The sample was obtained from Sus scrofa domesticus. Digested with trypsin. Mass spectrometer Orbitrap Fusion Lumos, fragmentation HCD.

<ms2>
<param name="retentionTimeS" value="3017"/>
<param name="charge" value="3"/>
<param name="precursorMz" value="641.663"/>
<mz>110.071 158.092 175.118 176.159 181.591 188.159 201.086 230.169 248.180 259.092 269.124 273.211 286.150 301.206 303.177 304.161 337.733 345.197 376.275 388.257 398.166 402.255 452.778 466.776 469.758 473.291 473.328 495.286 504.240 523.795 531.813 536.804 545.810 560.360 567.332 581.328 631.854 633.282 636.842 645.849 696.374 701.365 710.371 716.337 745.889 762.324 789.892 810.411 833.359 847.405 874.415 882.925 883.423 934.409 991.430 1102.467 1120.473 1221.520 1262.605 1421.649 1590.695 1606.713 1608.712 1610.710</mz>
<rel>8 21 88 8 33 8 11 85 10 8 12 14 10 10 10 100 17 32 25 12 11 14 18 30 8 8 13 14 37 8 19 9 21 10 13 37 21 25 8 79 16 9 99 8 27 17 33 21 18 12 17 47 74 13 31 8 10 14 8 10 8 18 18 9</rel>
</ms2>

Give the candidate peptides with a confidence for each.
(tmt)-DK(tmt)TEGTAEEAEER
Probability correct: 0.99

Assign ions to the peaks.
175.118 → y1
304.161 → y2
504.240 → y4
633.282 → y5
762.324 → y6
833.359 → y7
934.409 → y8
991.430 → y9
1120.473 → y10
1221.520 → y11
789.892 → y12++
345.197 → b1
402.255 → b3++
466.776 → b4++
495.286 → b5++
545.810 → b6++
581.328 → b7++
645.849 → b8++
710.371 → b9++
745.889 → b10++
810.411 → b11++
158.092 → y1-NH3
286.150 → y2-H2O
1102.467 → y10-H2O
536.804 → b6-H2O++
636.842 → b8-H2O++
701.365 → b9-H2O++
201.086 → internal-AE
259.092 → internal-EE
230.169 → tag ion

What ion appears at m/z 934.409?
What appears at m/z 934.409 is y8, namely the last 8 residues (TAEEAEER), charge 1+.

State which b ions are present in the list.
b1, b3, b4, b5, b6, b7, b8, b9, b10 and b11.

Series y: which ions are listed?
y1, y2, y4, y5, y6, y7, y8, y9, y10, y11 and y12.

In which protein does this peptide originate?
Nuclear receptor corepressor 1 (NCOR1, A0A8D1C4A2), residues 561 to 573; it is shared, with other genes numbering 22.